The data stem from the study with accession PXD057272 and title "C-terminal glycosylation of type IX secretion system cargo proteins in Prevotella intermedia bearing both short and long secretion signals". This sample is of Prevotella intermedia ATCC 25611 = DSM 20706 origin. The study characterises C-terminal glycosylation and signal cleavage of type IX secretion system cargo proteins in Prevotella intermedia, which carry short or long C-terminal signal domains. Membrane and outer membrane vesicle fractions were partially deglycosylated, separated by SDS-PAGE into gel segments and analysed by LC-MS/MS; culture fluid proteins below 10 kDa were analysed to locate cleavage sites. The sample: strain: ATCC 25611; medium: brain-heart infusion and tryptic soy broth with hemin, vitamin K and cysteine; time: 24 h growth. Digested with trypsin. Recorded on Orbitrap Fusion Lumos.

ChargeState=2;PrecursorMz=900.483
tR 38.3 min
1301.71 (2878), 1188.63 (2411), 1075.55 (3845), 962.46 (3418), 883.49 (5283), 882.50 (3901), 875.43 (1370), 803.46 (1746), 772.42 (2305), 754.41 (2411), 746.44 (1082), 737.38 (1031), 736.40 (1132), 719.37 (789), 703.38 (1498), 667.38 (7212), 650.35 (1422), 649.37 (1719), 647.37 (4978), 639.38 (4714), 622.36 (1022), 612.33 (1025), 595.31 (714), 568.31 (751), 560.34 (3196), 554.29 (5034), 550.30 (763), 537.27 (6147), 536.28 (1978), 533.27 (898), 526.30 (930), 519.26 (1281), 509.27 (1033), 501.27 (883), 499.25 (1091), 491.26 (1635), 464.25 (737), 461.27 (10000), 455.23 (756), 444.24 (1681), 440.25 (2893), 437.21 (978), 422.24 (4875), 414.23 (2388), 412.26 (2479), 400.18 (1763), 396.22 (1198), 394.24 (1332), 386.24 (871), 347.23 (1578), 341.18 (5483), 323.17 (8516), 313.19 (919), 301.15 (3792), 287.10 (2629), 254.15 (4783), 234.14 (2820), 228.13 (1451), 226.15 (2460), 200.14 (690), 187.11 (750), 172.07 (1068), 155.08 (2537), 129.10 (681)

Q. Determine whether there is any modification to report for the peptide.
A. No modification to report.

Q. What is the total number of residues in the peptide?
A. 17 residues.

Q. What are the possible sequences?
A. NGDLVLILSGDNANKTR
Conf.: very strong, 99%

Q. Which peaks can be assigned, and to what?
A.
- 172.07: b2
- 287.10: b3
- 400.18: b4
- 499.25: b5
- 595.31: b6-NH3
- 612.33: b6
- 703.38: y6
- 875.43: y8
- 962.46: y9
- 1075.55: y10
- 1188.63: y11
- 1301.71: y12

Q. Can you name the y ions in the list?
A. y6, y8, y9, y10, y11 and y12.

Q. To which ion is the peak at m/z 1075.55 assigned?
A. m/z 1075.55: y10, the last 10 residues (LSGDNANKTR), charge 1+.

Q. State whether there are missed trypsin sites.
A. Uncut after K15; total 1.

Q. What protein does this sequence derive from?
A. Aspartate--tRNA ligase (aspS, A0A2D3NFK7), residues 385 to 401.